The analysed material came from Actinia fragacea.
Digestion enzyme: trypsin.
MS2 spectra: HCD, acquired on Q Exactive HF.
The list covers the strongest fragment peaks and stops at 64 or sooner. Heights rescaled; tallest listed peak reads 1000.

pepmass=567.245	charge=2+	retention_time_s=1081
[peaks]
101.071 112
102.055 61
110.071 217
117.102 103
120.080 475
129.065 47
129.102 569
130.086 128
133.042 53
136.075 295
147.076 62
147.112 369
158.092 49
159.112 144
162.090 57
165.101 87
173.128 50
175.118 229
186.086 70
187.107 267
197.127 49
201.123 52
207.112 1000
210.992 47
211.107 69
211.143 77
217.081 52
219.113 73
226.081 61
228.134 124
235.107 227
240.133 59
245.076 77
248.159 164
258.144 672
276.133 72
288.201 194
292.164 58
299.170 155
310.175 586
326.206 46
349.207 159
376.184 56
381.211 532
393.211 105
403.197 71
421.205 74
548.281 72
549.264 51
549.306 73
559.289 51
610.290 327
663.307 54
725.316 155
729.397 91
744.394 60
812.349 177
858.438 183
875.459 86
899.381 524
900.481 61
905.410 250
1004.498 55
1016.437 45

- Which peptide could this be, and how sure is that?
  SFSSDGTNYR (0.99)

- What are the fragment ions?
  {"y1": 175.118, "y5": 610.290, "y6": 725.316, "y7": 812.349, "y8": 899.381, "b2": 235.107, "y1-17": 158.092, "a2": 207.112, "imm F": 120.080, "imm Y": 136.075}

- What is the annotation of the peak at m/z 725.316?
  The peak at m/z 725.316 is y6: the last 6 residues (DGTNYR), charge 1+.

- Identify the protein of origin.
  Metalloendopeptidase (LOC116303691, A0A6P8IRY5, Actinia tenebrosa), residues 527 to 536.